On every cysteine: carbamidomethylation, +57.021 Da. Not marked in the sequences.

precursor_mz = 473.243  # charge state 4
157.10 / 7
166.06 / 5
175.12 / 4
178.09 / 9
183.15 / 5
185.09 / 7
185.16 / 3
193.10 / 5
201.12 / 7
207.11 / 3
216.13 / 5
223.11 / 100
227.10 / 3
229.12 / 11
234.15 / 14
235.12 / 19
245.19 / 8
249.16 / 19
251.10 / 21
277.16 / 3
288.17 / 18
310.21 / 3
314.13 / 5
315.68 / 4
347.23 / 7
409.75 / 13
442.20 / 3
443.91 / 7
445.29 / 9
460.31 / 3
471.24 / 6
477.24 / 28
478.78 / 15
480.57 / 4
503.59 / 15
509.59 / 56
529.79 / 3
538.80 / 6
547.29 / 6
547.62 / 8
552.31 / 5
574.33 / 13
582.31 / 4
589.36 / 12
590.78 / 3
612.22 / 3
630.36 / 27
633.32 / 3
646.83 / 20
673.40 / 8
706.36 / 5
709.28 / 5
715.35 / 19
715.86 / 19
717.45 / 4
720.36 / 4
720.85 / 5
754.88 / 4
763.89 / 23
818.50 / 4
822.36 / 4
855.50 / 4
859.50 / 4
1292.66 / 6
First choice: SYIPHSEEETKEILSK
Estimated probability: 0.99
Elemental formula: C83H132N20O30
Calculated mass: 1888.9418 Da
Matched intensity: 61%
Bonds covered: 11 of 15
Protein match: Probable glycine dehydrogenase (decarboxylating) subunit 1 (gcvPA, O67193)
Protein's organism: Aquifex aeolicus
Measured neutral mass: 1888.943 Da
Order not shown by the fragments: S1-Y2, S6-E7, S15-K16
Annotated peaks: internal LS = 201.12; y2-H2O = 216.13; a2 = 223.11; y2 = 234.15; internal PH = 235.12; internal YI-CO = 249.16; b2 = 251.10; internal YI = 277.16; y3 = 347.23; y7++ = 409.75; y4 = 460.31; y12+++ = 477.24; y13+++ = 509.59; y9-H2O++ = 529.79; y9++ = 538.80; y14+++ = 547.29; y14+++ isotope = 547.62; y5 = 589.36; y11++ = 646.83; y12-H2O++ = 706.36; internal PHSEEE = 709.28; y12++ = 715.35; y6 = 717.45; y13-H2O++ = 754.88; y13++ = 763.89; y7 = 818.50; y11 = 1292.66
Probably mixed in: SPEFPSVVEAAKR, 3+, precursor 472.92. Ions: y1 = 175.12; b2 = 185.09; b3 = 314.13; y4 = 445.29; y5 = 574.33; y6 = 673.40; y8 = 859.50

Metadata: Organism: Aquifex aeolicus. Recorded for this sample: strain: VF5; material: cells; medium: SME mineral medium with H2/CO2 and thiosulfate; time: late exponential phase; extract: soluble fraction. The protease used was trypsin. The instrument in this experiment was Q Exactive; ions were fragmented by HCD.